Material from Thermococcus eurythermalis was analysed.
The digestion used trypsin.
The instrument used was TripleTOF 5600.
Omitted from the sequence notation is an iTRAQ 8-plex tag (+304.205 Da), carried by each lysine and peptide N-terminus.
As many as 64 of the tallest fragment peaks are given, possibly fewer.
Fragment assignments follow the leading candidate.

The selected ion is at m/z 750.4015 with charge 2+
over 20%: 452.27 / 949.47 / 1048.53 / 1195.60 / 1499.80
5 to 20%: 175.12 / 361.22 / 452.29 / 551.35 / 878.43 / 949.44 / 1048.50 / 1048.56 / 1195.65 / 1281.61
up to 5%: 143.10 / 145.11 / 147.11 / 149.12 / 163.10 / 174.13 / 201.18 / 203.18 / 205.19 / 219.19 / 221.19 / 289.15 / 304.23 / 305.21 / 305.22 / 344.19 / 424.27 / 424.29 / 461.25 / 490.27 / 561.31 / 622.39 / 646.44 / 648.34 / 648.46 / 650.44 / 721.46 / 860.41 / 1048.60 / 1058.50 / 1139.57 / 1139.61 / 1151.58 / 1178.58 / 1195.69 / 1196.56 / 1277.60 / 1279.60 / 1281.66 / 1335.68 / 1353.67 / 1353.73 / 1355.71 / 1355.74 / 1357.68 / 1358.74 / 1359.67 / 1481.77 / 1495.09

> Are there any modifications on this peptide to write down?
The answer is no.

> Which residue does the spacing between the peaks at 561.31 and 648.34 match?
Subtraction gives 87.03, which matches the residue mass of serine (S) (87.03).

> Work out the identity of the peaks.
{"1499.80": "precursor", "452.27": "b1", "1048.53": "y10", "949.47": "y9", "175.12": "y1", "551.35": "b2", "361.22": "y3", "878.43": "y8", "424.29": "a1", "622.39": "b3", "860.41": "y8-H2O", "561.31": "y5", "648.34": "y6", "490.27": "y4", "344.19": "y3-NH3", "1139.61": "b8"}

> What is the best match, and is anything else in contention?
FVAETSAESVR
How sure: 99%
Other contenders: -